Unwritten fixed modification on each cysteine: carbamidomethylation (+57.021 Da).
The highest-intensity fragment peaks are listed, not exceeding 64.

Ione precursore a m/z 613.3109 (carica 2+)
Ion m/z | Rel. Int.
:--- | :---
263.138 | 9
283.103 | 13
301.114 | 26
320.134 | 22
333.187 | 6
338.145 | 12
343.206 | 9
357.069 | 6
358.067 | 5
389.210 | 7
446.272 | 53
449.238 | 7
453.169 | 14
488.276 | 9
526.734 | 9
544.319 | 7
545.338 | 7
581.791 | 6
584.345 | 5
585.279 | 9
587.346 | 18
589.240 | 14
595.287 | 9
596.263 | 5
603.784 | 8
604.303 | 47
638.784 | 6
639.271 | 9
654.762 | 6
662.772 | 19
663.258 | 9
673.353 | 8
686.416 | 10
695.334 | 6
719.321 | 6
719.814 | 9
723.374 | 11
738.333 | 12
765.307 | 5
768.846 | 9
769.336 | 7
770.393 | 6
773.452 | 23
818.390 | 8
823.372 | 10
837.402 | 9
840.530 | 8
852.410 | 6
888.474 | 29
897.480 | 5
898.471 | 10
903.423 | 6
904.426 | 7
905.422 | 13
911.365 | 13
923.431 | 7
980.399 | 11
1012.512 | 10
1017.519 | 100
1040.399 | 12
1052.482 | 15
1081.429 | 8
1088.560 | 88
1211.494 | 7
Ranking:
#1 HAEDSVVVVDR, probability 0.99
Formula: C51H84N16O19
Monoisotopic mass: 1224.6099 Da
Bonds covered: 8 of 10
Neutral mass: 1224.607 Da
Order not fixed by the main ion series: V9-R11
Fragment matches:
320.134  b6++
338.145  b3
389.210  y3
453.169  b4
488.276  y4
587.346  y5
604.303  precursor-H2O++
639.271  b6
686.416  y6
738.333  b7
773.452  y7
837.402  b8
888.474  y8
1017.519  y9
1088.560  y10

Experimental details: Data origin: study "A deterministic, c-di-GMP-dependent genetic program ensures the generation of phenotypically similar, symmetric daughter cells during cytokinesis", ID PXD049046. The sample originates from Myxococcus xanthus. Sample details: material: cells; treatment: biotin 100 µM and cephalexin 35 µg/ml; time: 4 h; medium: 1% CTT liquid medium; extract: streptavidin enrichment of biotinylated proteins, on-bead tryptic digest. Proteins were cut into peptides with trypsin. Mass spectrometer Orbitrap Exploris 480, fragmentation HCD.